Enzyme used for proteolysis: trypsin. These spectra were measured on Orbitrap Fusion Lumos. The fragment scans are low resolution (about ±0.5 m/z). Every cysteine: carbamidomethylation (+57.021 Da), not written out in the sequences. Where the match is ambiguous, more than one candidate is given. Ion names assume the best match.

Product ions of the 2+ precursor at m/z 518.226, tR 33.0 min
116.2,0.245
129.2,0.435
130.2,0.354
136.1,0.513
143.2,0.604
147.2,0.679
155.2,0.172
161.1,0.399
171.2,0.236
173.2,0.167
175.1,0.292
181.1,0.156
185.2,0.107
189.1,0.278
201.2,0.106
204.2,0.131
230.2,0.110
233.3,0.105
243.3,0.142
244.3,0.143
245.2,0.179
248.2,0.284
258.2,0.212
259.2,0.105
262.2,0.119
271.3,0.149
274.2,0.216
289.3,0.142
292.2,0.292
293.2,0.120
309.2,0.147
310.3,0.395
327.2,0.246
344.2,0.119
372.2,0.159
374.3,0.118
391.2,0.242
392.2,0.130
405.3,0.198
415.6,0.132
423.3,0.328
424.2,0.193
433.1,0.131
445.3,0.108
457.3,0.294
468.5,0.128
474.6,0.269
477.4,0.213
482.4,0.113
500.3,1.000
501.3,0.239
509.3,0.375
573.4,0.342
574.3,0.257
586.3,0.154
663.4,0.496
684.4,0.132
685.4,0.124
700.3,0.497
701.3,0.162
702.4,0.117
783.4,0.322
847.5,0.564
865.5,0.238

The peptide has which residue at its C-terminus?
Lysine (K).

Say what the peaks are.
{"147.2": "y1", "310.3": "y2", "457.3": "y3", "586.3": "y4", "700.3": "y5", "847.5": "y6", "189.1": "b2", "129.2": "y1-H2O", "292.2": "y2-H2O", "171.2": "b2-H2O", "161.1": "a2", "509.3": "precursor-H2O++", "136.1": "immonium Y", "701.3": "y5 iso1"}

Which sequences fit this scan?
- STM[Oxidation]NEFYK, probability 0.99

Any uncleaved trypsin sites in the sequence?
No site was missed.

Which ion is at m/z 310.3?
The annotation at m/z 310.3 is y2, which stands for the last 2 residues (YK), charge 1+.